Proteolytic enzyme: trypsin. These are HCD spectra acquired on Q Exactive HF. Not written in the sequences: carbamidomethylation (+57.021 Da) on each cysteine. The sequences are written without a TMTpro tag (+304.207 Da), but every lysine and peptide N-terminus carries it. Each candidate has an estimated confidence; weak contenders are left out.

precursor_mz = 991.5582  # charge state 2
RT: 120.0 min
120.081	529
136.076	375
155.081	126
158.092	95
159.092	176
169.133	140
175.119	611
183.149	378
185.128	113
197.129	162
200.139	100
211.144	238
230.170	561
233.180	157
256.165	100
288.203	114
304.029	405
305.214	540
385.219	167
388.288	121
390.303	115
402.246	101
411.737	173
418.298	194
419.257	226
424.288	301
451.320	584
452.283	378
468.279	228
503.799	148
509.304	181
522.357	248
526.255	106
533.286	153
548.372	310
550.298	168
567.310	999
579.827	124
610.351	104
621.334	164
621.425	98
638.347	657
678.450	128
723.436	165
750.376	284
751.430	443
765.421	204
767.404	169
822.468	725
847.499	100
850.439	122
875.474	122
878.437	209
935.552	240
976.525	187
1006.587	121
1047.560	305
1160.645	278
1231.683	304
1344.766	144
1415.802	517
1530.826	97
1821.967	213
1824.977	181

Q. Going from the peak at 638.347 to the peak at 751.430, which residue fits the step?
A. The observed gap, 113.083, agrees with the residue mass of leucine or isoleucine (L/I), 113.084.

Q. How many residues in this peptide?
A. The peptide has 16 residues.

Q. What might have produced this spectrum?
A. FDALALATSAALMNIR
Probability correct: 99%

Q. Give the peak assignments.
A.
175.119 y1
288.203 y2
402.246 y3
533.286 y4
875.474 y8
976.525 y9
1047.560 y10
1160.645 y11
1231.683 y12
1344.766 y13
1415.802 y14
1530.826 y15
452.283 b1
567.310 b2
638.347 b3
751.430 b4
822.468 b5
935.552 b6
1006.587 b7
158.092 y1-NH3
385.219 y3-NH3
424.288 a1
610.351 a3
723.436 a4
185.128 internal AL
256.165 internal ALA
120.081 F immonium
305.214 cleaved tag